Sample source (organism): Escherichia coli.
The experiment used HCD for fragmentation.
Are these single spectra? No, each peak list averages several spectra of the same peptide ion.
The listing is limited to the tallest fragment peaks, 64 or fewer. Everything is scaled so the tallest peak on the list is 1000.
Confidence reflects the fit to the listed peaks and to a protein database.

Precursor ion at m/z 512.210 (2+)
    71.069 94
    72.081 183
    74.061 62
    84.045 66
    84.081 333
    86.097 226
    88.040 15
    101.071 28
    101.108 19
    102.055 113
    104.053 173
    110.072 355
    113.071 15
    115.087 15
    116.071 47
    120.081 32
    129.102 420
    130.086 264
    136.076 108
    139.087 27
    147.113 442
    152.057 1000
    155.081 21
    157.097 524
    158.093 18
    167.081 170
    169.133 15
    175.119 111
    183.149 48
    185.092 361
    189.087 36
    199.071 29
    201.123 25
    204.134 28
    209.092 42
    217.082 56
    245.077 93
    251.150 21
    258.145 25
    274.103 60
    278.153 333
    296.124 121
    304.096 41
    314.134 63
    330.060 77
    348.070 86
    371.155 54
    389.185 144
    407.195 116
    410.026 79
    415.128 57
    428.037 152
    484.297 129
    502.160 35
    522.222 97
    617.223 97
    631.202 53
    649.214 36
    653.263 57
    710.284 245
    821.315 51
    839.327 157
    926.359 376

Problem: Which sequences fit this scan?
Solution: PSEGMDEMK (99%)

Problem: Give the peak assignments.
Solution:
* 147.113 = y1 +K
* 278.153 = y2 +M
* 407.195 = y3 +E
* 522.222 = y4 +D
* 653.263 = y5 +M
* 710.284 = y6 +G
* 839.327 = y7 +E
* 926.359 = y8 +S
* 185.092 = b2 +PS
* 314.134 = b3 +E
* 371.155 = b4 +G
* 617.223 = b6 +MD
* 129.102 = y1-H2O
* 130.086 = y1-NH3
* 389.185 = y3-H2O
* 821.315 = y7-H2O
* 167.081 = b2-H2O
* 296.124 = b3-H2O
* 157.097 = a2
* 189.087 = internal SE-CO
* 199.071 = internal SE-H2O
* 217.082 = internal SE
* 245.077 = internal DE
* 274.103 = internal SEG
* 304.096 = internal GMD
* 84.045 = imm. E-H2O
* 84.081 = imm. K-NH3
* 88.040 = imm. D
* 101.108 = imm. K
* 102.055 = imm. E
* 104.053 = imm. M

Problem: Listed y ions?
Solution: y1, y2, y3, y4, y5, y6, y7 and y8.